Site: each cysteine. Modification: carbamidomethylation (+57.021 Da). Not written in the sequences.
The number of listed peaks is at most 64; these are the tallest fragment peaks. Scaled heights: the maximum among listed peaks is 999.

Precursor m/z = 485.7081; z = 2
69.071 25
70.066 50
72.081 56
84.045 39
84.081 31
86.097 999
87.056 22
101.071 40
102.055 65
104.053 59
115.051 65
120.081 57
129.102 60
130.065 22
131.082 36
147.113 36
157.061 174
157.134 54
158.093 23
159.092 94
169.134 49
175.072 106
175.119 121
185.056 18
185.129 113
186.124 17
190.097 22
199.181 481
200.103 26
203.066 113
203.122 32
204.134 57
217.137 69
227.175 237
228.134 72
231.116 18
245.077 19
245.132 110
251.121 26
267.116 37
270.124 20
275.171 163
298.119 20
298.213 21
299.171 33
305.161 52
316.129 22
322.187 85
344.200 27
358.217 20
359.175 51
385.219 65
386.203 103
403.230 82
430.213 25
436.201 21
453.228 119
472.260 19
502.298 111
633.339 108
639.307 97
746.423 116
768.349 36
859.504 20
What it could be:
* SDEWMFR: 99%
Modifications: none
Calculated mass: 969.4015 Da
Bond coverage: 5 of 6
Precursor neutral mass: 969.402 Da
Order not fixed by the main ion series: S1-D2
What each peak is: immonium E-H2O at 84.045 | immonium E at 102.055 | immonium M at 104.053 | immonium F at 120.081 | y1-NH3 at 158.093 | immonium W at 159.092 | a2 at 175.072 | y1 at 175.119 | b2-H2O at 185.056 | b2 at 203.066 | y2-NH3 at 305.161 | y2 at 322.187 | y3-NH3 at 436.201 | y3 at 453.228 | y4 at 639.307 | y5 at 768.349

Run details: Biological source: Staphylococcus aureus. The sample: strain: SA191REV (sequence type 239); material: cells; medium: LB. Cleaved with trypsin. The data come from Q Exactive HF.